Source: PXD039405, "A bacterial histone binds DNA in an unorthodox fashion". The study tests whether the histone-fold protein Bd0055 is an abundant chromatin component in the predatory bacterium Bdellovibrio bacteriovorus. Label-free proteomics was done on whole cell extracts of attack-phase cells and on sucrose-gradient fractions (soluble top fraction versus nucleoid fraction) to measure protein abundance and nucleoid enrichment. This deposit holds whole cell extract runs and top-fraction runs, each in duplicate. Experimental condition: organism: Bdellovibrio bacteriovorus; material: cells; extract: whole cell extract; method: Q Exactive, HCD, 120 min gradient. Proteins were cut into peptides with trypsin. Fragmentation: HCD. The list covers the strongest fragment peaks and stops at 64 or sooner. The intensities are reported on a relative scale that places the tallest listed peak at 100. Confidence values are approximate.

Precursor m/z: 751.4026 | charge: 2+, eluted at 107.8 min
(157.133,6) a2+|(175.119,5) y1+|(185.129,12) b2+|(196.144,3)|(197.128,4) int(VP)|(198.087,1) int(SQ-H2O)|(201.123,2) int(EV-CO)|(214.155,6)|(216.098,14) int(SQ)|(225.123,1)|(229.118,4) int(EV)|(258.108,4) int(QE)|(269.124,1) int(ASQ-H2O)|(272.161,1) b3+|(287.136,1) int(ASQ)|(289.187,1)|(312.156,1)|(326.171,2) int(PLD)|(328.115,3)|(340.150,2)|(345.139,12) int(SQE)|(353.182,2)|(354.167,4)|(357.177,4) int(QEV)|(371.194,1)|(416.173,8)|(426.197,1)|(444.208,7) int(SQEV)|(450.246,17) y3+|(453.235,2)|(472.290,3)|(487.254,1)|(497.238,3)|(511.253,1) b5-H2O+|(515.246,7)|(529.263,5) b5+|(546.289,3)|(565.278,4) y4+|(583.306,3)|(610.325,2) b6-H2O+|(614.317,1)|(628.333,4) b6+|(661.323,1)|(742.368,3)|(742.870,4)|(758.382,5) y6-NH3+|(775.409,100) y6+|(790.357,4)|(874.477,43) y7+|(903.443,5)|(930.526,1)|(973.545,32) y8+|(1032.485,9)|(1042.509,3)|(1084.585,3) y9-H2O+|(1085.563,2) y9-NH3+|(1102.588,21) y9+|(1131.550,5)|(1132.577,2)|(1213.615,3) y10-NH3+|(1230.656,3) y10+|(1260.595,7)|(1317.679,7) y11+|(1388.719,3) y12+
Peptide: IASQEVVPLDQFR (firm, 99%)
Molecular formula: C67H108N18O21 | Intensity explained: 77% | Cleavages seen: 10 of 12 | Source protein: Response regulator (B9G79_16500, A0A1Z3NC67) | Residues: 23-35 | Observed mass: 1500.791 Da | Order not fixed by the main ion series: P8-L9, Q11-F12